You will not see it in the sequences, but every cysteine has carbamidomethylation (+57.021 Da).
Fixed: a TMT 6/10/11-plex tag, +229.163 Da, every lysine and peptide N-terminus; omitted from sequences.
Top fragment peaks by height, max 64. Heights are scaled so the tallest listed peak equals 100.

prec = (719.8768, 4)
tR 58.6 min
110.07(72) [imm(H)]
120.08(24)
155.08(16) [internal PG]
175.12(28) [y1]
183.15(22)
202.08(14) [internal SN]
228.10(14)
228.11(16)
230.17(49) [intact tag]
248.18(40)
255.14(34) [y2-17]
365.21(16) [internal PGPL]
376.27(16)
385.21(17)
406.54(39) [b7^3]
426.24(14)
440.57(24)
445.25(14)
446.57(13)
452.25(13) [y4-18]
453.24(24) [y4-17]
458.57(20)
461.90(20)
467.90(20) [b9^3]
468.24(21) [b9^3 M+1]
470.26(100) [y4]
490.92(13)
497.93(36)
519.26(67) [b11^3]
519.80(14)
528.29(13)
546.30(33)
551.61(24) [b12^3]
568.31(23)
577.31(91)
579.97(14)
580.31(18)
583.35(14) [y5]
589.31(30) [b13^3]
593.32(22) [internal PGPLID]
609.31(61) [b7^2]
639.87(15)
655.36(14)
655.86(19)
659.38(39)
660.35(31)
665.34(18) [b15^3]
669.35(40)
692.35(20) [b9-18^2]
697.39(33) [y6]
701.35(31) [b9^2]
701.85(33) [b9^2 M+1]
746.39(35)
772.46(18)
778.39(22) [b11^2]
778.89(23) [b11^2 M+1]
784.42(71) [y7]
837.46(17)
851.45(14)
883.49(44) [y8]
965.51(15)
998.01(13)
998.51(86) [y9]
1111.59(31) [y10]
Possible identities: {"M[Oxidation]SSHGKDPSPGPLIDVSNIPTPR": "firm"}
Modifications: oxidation on M1
Elemental formula: C119[13C]8H208N32[15N]2O39S
Monoisotopic mass: 2875.5268 Da
Bonds covered: 12 of 22
Protein: Exocyst complex component 4 (Exoc4, O35382)
Order not shown by the fragments: M1-D7, P8-S9, P10-G11, P20-P22

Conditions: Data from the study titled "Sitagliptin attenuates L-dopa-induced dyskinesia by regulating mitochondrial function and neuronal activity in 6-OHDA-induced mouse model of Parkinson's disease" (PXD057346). Organism(s): Mus musculus. Proteins were subjected to digestion with trypsin. Peptides were fragmented with HCD and the spectra were recorded on Orbitrap Exploris 240.